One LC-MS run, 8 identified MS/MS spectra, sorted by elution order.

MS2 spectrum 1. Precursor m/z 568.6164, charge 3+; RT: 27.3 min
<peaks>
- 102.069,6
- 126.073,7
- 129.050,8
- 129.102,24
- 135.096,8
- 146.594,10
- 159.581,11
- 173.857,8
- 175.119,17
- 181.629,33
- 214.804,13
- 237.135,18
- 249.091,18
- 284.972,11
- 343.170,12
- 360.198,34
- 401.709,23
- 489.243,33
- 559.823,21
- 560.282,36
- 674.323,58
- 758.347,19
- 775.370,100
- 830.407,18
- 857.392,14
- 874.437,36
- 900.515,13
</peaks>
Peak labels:
y1	175.119
a2	249.091
y3-NH3	343.170
y3	360.198
y4	489.243
y5	560.282
y6	674.323
y7-NH3	758.347
y7	775.370
b8	830.407
y8	874.437
Rank 1: M[+15.9949]EGGKPTIVTNAEGQR
Confidence: fairly confident
Formula: C69H118N22O26S
Mass error: -2.0 ppm
Termini: one end was not made by the enzyme
Order not shown by the fragments: M1-I8, G14-Q15

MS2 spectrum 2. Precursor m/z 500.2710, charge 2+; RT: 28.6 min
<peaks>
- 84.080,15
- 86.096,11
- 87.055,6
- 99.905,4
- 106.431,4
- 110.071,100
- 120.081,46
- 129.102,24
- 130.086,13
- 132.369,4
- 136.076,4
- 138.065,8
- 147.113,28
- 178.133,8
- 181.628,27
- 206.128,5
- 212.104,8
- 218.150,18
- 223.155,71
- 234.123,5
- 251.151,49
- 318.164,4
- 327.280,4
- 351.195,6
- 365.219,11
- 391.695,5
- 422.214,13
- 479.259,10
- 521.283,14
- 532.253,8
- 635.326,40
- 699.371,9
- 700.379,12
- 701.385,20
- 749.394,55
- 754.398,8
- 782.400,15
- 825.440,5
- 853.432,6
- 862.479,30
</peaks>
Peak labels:
imm. K-NH3	84.080
imm. L/I	86.096
imm. N	87.055
imm. H	110.071
imm. F	120.081
y1-H2O	129.102
y1-NH3	130.086
y1	147.113
y2	218.150
a2	223.155
b2	251.151
b6²⁺	318.164
y3	365.219
b4	422.214
y4	479.259
b5	521.283
b6	635.326
y7	749.394
a7	754.398
b7	782.400
a8	825.440
b8	853.432
y8	862.479
Rank 1: HLGNVNFAK
Confidence: confident
Formula: C45H70N14O12
Mass error: -2.3 ppm
Termini: one end was not made by the enzyme
Order not shown by the fragments: G3-N4

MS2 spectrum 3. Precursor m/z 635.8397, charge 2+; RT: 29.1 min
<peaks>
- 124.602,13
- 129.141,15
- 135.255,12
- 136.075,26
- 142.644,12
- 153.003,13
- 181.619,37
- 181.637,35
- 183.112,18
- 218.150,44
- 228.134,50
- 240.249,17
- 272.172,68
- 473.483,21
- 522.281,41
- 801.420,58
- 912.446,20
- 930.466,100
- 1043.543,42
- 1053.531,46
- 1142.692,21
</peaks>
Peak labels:
y2	218.150
b3	228.134
y9²⁺	522.281
y7	801.420
y8-H2O	912.446
y8	930.466
y9	1043.543
b10	1053.531
Rank 1: AGVLETNRPDAK
Confidence: fairly confident
Formula: C53H91N17O19
Mass error: -2.3 ppm
From protein: 26S proteasome non-ATPase regulatory subunit 6 homolog (RPN7, Q93Y35)
Termini: one end was not made by the enzyme
Order not shown by the fragments: A1-V3, T6-D10, A11-K12

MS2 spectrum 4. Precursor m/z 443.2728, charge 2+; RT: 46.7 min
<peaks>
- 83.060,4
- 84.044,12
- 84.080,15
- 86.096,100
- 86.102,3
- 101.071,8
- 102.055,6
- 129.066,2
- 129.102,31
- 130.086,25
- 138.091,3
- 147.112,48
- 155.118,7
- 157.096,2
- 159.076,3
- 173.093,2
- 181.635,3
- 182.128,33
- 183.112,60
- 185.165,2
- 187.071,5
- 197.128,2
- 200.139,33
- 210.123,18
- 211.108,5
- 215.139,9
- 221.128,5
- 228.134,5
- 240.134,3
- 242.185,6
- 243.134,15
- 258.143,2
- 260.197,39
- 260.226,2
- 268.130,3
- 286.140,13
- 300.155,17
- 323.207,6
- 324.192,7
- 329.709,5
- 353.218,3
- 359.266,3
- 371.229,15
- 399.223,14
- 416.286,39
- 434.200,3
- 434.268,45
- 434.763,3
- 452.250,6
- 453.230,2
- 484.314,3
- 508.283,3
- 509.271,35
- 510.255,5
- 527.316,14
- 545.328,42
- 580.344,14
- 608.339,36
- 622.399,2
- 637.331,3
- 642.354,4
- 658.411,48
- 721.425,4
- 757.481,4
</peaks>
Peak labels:
imm. E-H2O	84.044
imm. K-NH3	84.080
imm. L/I	86.096
a1	101.071
imm. E	102.055
y1-H2O	129.102
y1-NH3	130.086
y1	147.112
GV internal	157.096
EG-CO internal	159.076
EG internal	187.071
a2	200.139
b2-H2O	210.123
b2-NH3	211.108
LE-CO internal	215.139
b2	228.134
y2-H2O	242.185
LE internal	243.134
y2	260.197
EGV-H2O internal	268.130
EGV internal	286.140
LEG internal	300.155
b3-H2O	323.207
b3-NH3	324.192
y6²⁺	329.709
y3	359.266
VLEG internal	399.223
y4	416.286
p-H2O²⁺	434.268
p-NH3²⁺	434.763
b4-H2O	452.250
b4-NH3	453.230
b5-H2O	509.271
b5-NH3	510.255
y5-H2O	527.316
y5	545.328
b6-H2O	608.339
y6	658.411
b7-H2O	721.425
y7	757.481
Rank 1: QVLEGVIK
Confidence: confident
Formula: C40H72N10O12
Mass error: -2.3 ppm
Termini: one end was not made by the enzyme
Order not shown by the fragments: none

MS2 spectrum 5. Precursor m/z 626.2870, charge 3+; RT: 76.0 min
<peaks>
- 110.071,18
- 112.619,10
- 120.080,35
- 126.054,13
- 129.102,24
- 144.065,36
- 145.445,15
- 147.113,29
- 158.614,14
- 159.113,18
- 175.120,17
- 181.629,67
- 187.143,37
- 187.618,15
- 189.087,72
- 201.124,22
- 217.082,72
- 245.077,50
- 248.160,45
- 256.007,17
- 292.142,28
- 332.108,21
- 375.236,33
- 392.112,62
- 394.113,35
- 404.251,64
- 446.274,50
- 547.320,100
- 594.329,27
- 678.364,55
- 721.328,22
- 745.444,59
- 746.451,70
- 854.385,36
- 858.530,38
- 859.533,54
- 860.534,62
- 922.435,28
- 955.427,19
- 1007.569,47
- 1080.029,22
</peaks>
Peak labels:
imm. H	110.071
imm. F	120.080
y1	175.120
a2	189.087
b2	217.082
PGH internal	292.142
SDE internal	332.108
y3	375.236
y4	446.274
y5	547.320
y6	678.364
b7	721.328
y8	922.435
b9	955.427
Rank 1: DTPGHVNFSDEMTASLR
Confidence: confident
Formula: C78H121N23O29S
Mass error: -1.6 ppm
Termini: one end was not made by the enzyme
Order not shown by the fragments: D1-T2, P3-N7, F8-S9, D10-E11, S15-L16

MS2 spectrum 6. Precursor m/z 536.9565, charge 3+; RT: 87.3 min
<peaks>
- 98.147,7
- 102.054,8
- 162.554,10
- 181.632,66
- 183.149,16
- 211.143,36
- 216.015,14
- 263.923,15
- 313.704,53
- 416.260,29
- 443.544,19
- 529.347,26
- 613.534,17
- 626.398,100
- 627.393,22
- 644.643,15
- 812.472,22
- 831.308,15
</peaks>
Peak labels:
imm. E	102.054
PL-CO internal	183.149
PL internal	211.143
y5²⁺	313.704
y3	416.260
y4	529.347
y5	626.398
y7	812.472
Rank 1: VPGVDDLTGEPLIQR
Confidence: fairly confident
Formula: C70H117N19O24
Mass error: -2.6 ppm
Order not shown by the fragments: V1-T8, G9-E10, I13-R15

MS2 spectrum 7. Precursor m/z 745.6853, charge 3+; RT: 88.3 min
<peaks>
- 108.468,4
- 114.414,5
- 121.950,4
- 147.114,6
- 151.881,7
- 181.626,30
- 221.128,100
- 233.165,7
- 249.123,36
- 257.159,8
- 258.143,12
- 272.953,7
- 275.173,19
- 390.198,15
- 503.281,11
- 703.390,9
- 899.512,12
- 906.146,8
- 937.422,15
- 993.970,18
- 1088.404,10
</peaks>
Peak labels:
y1	147.114
a2	221.128
b2	249.123
y2-H2O	257.159
y2-NH3	258.143
y2	275.173
y3	390.198
y4	503.281
y6	703.390
y8	899.512
y16²⁺	937.422
y17²⁺	993.970
Rank 1: TFIEEYADHDDPVTVIDQK
Confidence: fairly confident
Formula: C99H147N23O36
Mass error: -1.7 ppm
Termini: one end was not made by the enzyme
Order not shown by the fragments: T1-F2, E4-D11, P12-V13, T14-V15

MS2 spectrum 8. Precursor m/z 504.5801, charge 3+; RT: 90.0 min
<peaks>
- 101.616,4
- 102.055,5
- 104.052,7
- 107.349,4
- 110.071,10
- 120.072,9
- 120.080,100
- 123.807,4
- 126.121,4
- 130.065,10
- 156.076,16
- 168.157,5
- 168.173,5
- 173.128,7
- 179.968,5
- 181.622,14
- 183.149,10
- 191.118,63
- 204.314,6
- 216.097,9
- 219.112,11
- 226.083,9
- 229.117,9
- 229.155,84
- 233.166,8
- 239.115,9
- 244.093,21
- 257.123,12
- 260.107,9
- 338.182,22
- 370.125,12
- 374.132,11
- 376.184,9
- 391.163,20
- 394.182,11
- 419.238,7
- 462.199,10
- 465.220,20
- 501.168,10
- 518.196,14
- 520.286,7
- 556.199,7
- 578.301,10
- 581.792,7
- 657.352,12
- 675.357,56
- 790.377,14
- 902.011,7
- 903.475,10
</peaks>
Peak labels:
imm. E	102.055
imm. H	110.071
imm. F	120.080
y1	156.076
a2	191.118
NE-CO internal	216.097
b2	219.112
NE-H2O internal	226.083
LD internal	229.117
y2-H2O	239.115
NE internal	244.093
y2	257.123
y6²⁺	338.182
FLD internal	376.184
FNE internal	391.163
y3	394.182
PLAH internal	419.238
b4	462.199
y4	465.220
PLAHT internal	520.286
y5	578.301
y6-H2O	657.352
y6	675.357
y7	790.377
y8	903.475
Rank 1: AFNEFLDPLAHTH
Confidence: confident
Formula: C70H98N18O20
Mass error: -1.3 ppm
Termini: one end was not made by the enzyme
Order not shown by the fragments: A1-F2, N3-E4

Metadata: The sample under study is from Arabidopsis thaliana. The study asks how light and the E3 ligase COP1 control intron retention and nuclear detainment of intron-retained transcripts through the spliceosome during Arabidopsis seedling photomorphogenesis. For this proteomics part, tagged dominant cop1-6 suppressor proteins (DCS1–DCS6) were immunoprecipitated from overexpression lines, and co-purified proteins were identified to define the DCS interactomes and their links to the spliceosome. Conditions of this sample: genotype: DCS2 overexpression (YFP tag); treatment: immunoprecipitation bait DCS2 (YFP tag). Protease: trypsin. Data were collected with HCD fragmentation on Orbitrap Fusion.